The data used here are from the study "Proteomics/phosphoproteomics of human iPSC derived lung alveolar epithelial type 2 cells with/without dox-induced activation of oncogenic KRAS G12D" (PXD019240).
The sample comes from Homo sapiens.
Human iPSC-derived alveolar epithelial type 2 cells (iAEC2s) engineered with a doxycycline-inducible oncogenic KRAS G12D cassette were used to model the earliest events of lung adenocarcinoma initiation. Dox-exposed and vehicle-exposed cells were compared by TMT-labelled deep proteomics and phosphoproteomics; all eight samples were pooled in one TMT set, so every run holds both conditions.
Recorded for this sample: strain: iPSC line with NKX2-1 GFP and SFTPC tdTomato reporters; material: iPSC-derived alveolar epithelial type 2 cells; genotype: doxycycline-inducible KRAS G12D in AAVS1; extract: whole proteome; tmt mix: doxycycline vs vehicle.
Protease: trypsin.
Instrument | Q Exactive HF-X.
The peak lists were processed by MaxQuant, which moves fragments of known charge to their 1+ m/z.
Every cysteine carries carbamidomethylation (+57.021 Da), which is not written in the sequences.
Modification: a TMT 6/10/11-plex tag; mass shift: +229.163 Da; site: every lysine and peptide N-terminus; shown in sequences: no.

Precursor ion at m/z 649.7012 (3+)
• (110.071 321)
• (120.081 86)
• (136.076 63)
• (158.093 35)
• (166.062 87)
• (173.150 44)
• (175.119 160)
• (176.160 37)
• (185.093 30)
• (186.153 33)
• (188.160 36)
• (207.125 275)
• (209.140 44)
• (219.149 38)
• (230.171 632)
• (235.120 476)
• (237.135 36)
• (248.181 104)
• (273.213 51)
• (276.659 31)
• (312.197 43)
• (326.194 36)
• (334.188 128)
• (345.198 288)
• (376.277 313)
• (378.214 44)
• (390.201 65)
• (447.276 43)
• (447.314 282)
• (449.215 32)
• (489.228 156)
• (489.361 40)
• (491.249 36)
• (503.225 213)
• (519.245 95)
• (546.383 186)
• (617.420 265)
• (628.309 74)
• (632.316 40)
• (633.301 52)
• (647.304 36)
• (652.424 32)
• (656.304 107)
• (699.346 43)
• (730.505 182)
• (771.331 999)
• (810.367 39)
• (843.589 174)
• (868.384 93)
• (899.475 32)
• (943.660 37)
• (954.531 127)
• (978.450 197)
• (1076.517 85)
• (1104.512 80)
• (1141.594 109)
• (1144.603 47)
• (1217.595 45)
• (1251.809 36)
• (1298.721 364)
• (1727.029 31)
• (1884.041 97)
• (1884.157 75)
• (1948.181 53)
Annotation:
110.071	imm(H)
207.125	int PH-CO
209.140	int HV-CO
230.171	whole tag
235.120	int PH
237.135	int HV
334.188	int PHV
376.277	y1
390.201	b1
447.276	int PHVL
447.314	y2
449.215	int DPHV
491.249	a2
503.225	b6++
519.245	b2
546.383	y3
617.420	y4
628.309	a3
656.304	b3
730.505	y5
771.331	b4
843.589	y6
868.384	b5
1076.517	a7
1104.512	b7
1217.595	b8
Proposed peptide: CEHDPHVLLAVAK (prob. 99%)
Modified residues: only the fixed ones
Elemental formula: C81[13C]8H145N21[15N]2O23S
Monoisotopic mass: 1946.0813 Da
Error: +0.2 ppm
Matched intensity: 65%
From protein: Pre-mRNA-processing factor 6 (PRPF6, O94906)
Position in protein: 837-849
Organism: Homo sapiens
Observed mass: 1946.082 Da